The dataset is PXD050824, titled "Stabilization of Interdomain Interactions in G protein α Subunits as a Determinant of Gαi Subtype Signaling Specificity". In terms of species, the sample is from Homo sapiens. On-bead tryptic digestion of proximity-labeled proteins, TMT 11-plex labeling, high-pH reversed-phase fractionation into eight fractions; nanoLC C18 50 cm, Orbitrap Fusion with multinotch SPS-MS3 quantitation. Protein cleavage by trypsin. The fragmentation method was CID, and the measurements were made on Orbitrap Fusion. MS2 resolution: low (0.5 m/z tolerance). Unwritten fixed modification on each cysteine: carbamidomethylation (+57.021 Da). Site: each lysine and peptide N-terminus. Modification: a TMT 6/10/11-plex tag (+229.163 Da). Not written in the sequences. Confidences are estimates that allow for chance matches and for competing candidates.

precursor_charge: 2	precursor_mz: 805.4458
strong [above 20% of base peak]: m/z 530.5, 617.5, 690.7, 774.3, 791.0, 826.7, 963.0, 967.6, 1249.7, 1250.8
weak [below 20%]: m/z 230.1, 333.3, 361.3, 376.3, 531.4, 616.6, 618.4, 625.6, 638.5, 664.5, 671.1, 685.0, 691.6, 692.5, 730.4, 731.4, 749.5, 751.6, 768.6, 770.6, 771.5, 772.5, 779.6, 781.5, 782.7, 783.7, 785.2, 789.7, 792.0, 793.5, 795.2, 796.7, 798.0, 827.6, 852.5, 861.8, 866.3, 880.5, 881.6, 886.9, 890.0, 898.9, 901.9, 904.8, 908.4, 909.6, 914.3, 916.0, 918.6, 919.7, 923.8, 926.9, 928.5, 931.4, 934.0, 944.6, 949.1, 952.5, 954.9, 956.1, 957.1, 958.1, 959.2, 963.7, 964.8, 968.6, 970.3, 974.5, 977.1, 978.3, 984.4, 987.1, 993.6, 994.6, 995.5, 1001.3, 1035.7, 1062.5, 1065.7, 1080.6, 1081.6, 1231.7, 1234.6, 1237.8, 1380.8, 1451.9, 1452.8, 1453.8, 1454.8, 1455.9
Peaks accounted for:
376.3 → y1
530.5 → y3
617.5 → y4
730.4 → y5
918.6 → y7
1065.7 → y8
1249.7 → y10
625.6 → y10++
361.3 → b1
692.5 → b4
749.5 → b5
880.5 → b6
993.6 → b7
1080.6 → b8
1231.7 → y10-H2O
333.3 → a1
664.5 → a4
852.5 → a6
796.7 → p-H2O++
531.4 → y3 iso1
618.4 → y4 iso1
881.6 → b6 iso1
919.7 → y7 iso1
994.6 → b7 iso1
1081.6 → b8 iso1
1250.8 → y10 iso1
Peptide call: MPSFGMLSPGK
Probability correct: 99%
PTMs: only the fixed ones; Formula: C67[13C]8H122N14[15N]2O18S2; Precursor error: -0.2 ppm; Share of listed intensity explained: 33%; Bonds covered: 8 of 10; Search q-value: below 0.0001; Protein match: Protein AHNAK2 (AHNAK2, Q8IVF2); Organism: Homo sapiens; Precursor neutral mass: 1608.877 Da; Order not shown by the fragments: P2-S3, P9-G10